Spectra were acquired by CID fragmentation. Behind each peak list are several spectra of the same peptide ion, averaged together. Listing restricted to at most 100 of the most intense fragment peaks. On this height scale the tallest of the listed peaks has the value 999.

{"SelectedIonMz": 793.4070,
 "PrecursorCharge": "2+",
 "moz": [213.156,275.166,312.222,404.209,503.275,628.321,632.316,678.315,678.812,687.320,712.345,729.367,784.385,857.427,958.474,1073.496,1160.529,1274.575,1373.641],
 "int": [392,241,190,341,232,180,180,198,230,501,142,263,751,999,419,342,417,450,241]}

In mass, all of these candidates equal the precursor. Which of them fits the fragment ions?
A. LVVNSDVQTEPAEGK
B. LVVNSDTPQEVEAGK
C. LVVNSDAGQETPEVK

Candidate B: LVVNSDTPQEVEAGK. For the b and y ions, the match counts are 10 for A, 15 for B and 9 for C.

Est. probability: 99%
Ion assignments: 213.156 -> b_2; 275.166 -> y_3; 312.222 -> b_3; 404.209 -> y_4; 503.275 -> y_5; 628.321 -> b_6; 632.316 -> y_6; 678.315 -> y_13-H2O++; 678.812 -> y_13-NH3++; 687.320 -> y_13++; 712.345 -> b_7-NH3; 729.367 -> b_7; 784.385 -> parent-H2O++; 857.427 -> y_8; 958.474 -> y_9; 1073.496 -> y_10; 1160.529 -> y_11; 1274.575 -> y_12; 1373.641 -> y_13